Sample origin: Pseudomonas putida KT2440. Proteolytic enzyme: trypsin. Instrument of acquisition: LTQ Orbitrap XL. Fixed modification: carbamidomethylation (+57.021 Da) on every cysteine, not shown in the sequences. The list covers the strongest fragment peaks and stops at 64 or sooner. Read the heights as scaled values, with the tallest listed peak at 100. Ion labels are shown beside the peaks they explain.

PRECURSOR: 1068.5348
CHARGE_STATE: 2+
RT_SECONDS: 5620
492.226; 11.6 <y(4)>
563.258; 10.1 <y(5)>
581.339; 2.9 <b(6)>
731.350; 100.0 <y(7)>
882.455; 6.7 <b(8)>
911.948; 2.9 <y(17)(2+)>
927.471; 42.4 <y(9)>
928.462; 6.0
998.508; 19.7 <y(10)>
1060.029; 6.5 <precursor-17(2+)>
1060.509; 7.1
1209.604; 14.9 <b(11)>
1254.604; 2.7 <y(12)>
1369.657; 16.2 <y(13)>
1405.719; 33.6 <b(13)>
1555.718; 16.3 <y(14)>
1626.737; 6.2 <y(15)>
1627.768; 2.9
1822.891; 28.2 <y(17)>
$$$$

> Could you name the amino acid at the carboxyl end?
K = lysine.

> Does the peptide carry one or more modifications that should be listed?
No modification to report.

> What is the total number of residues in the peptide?
20 residues.

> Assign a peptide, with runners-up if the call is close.
GQKPVAWDQQAPVPAACQGK
Chance of being right: 0.99

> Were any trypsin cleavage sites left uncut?
No.

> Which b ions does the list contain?
b6, b8, b11 and b13.

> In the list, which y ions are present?
y4, y5, y7, y9, y10, y12, y13, y14, y15 and y17.